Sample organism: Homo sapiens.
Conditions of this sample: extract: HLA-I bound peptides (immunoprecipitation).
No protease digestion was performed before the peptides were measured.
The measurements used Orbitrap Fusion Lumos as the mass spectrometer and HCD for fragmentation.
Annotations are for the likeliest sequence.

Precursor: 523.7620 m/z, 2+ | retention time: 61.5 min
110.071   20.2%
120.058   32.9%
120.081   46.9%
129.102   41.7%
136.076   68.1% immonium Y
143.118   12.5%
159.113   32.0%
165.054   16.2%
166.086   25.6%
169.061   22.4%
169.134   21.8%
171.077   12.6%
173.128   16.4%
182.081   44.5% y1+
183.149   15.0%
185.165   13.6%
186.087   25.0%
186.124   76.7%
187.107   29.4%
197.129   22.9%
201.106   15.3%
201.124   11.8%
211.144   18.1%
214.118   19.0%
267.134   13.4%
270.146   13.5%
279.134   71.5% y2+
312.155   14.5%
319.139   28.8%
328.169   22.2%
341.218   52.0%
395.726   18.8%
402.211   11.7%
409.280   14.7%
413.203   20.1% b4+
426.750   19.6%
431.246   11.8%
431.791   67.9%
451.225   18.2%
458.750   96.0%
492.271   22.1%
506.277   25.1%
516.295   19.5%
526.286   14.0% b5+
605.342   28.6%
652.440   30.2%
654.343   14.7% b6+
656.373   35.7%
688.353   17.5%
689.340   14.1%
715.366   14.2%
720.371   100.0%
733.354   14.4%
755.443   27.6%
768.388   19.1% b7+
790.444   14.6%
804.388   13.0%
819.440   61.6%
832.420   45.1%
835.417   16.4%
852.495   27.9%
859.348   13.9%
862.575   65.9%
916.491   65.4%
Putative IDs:
#1 SPVEIQNPY: 90%
PTMs: none | Theoretical neutral mass: 1045.5080 Da | Mass error: +1.4 ppm | Bond coverage: 5 of 8 | Protein: Apoptosis-stimulating of p53 protein 2 (TP53BP2, Q13625) | Taxon: Homo sapiens